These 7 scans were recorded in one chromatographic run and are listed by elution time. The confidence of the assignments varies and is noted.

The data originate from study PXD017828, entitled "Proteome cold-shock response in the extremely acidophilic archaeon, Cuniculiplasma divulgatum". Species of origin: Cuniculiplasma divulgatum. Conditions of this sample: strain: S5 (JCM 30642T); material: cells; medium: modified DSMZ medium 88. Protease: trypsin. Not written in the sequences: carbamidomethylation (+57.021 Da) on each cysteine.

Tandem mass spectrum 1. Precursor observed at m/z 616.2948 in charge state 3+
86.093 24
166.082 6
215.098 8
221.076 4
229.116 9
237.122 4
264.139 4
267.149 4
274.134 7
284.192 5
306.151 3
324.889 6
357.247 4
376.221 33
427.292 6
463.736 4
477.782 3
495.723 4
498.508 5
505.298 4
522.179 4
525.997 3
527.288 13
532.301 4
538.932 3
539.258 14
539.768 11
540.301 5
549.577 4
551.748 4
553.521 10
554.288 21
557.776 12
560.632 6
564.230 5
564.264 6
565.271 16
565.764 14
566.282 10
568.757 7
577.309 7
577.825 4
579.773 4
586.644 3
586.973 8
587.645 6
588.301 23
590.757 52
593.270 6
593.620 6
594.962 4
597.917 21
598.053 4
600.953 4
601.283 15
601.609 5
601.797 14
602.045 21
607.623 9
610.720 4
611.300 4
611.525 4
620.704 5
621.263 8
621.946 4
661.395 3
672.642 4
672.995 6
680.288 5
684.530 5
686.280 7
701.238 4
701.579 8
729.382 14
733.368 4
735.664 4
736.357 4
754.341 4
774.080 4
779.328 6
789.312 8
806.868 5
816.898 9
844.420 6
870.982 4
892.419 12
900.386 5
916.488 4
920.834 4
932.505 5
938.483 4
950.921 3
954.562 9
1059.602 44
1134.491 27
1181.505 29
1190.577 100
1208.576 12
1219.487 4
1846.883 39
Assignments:
ion	m/z
b2	215.098
y6	729.382
y14++	816.898
y7	844.420
parent	1846.883
Suggested sequence: DVVFAEDNIDPEEARK
Confidence: 60%

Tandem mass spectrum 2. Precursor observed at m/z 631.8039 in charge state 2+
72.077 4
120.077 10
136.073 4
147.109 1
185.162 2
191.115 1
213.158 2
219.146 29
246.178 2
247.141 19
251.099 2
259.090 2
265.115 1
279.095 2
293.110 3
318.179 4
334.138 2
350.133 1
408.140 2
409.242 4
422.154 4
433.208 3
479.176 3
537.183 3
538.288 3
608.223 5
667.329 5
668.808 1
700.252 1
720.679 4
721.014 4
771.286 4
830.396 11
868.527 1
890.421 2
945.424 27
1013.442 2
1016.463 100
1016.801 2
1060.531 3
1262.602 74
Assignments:
ion	m/z
imm Y	136.073
a2	219.146
y2	246.178
b2	247.141
internal EE	259.090
internal DY	279.095
b3	318.179
internal FAD	334.138
internal ADY	350.133
internal DYE	408.140
y3	409.242
internal YEE	422.154
b4	433.208
internal ADYE	479.176
internal DYEE	537.183
y4	538.288
y5	667.329
y6	830.396
y7	945.424
y8	1016.463
Suggested sequence: VFADYEEYVK
Confidence: 99%
Taxon: Oryctolagus cuniculus | Residues the ladder does not order: V1-F2, V9-K10

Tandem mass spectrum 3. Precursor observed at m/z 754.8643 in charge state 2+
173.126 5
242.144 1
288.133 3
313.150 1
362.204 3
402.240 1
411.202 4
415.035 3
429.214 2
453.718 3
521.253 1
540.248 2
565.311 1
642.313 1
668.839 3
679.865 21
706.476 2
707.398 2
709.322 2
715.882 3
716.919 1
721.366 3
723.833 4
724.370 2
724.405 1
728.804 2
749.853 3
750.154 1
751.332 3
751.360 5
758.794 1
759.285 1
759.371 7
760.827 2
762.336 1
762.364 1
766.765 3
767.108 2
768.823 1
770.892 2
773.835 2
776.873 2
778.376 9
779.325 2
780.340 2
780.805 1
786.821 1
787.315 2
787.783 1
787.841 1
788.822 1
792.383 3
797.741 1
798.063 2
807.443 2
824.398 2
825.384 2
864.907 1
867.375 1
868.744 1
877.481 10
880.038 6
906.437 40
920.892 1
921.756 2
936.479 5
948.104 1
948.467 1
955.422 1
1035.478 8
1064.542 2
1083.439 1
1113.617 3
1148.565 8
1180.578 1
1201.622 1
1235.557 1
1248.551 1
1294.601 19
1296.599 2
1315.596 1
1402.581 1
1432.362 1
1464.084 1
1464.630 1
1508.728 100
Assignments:
ion	m/z
y4	565.311
y6	807.443
y7	936.479
y8	1064.542
b10	1235.557
y10	1294.601
parent	1508.728
Suggested sequence: TIDDQEIEQYVR
Confidence: 90%
Residues the ladder does not order: T1-I2, I7-E8, Q9-Y10, V11-R12

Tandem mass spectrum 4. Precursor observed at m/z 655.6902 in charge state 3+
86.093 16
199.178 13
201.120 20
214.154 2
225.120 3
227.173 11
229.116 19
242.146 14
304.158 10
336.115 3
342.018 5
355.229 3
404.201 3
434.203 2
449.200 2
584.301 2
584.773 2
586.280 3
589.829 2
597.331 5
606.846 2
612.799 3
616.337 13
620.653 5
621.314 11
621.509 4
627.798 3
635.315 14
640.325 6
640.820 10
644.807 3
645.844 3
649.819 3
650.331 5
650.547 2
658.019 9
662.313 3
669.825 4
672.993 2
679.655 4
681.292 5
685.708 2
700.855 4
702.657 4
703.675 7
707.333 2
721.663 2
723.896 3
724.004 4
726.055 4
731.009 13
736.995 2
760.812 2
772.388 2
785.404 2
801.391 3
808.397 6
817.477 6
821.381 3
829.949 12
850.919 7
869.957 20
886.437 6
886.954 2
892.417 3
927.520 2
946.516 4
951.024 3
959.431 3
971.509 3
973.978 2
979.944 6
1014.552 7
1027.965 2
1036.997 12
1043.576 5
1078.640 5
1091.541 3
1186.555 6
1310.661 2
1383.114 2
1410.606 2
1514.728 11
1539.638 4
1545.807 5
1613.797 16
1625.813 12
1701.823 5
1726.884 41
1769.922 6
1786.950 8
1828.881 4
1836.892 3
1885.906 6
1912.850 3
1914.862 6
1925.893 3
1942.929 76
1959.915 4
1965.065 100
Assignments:
ion	m/z
imm L/I	86.093
a2	199.178
b2	227.173
y12++	645.844
b13++	723.896
y16++	869.957
y15	1625.813
Suggested sequence: ILIGYDINGKPVYSGDLK
Confidence: 60%

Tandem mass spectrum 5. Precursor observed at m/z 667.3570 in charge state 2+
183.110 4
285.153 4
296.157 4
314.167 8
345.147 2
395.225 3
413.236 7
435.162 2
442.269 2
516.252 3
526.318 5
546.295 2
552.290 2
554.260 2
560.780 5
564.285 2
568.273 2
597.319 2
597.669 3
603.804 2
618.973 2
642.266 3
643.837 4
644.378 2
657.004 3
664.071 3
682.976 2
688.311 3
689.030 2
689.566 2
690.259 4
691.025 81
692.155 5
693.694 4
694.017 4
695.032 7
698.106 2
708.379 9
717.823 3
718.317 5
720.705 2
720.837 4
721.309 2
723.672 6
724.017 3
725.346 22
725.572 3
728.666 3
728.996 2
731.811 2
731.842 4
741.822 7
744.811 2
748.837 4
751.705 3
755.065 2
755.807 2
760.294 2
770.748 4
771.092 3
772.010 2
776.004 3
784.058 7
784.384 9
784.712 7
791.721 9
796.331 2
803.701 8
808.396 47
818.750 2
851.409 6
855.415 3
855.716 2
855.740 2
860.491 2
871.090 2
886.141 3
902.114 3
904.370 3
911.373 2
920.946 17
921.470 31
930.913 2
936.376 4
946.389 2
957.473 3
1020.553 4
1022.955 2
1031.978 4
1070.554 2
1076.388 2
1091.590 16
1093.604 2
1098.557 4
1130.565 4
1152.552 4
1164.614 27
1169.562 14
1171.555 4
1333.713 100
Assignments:
ion	m/z
b3-H2O	296.157
b3	314.167
b4-H2O	395.225
b4	413.236
b5	526.318
y10++	546.295
y7	808.396
y8	921.470
y9	1020.553
y10	1091.590
parent	1333.713
Suggested sequence: EIAVIGNFVESR
Confidence: 90%
Residues the ladder does not order: E1-I2, G6-R12

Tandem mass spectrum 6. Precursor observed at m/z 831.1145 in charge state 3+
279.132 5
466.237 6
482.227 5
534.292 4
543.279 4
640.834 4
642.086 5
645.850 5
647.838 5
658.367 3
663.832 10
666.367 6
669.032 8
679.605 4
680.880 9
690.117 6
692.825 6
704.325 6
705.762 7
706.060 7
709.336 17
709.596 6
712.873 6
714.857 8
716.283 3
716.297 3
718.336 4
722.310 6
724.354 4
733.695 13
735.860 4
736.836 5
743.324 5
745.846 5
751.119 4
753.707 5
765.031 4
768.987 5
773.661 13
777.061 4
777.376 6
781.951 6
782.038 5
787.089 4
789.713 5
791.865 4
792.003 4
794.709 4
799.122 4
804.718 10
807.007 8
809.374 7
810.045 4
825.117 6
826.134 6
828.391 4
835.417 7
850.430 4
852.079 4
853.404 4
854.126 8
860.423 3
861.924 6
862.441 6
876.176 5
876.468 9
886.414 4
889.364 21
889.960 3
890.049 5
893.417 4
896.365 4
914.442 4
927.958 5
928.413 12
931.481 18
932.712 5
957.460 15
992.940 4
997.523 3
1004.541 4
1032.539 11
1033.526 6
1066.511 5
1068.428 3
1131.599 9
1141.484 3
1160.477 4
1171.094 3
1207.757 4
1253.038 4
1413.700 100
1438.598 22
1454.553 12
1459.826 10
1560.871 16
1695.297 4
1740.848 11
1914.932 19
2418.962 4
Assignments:
ion	m/z
y8++	466.237
y12++	658.367
b12++	680.880
parent-H2O+++	825.117
y8-NH3	914.442
y8	931.481
y9	1032.539
y10	1131.599
b13	1459.826
b14	1560.871
Suggested sequence: FLEEVAKPVYLAVTPNTEITEK
Confidence: 60%

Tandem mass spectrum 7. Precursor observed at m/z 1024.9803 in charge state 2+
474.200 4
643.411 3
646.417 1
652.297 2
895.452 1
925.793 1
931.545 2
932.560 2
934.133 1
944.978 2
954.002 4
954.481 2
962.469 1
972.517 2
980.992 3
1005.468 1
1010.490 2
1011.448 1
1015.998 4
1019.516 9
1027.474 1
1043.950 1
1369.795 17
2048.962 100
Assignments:
ion	m/z
parent	2048.962
Suggested sequence: DLEPDFSLWDNATEQLR
Confidence: 60%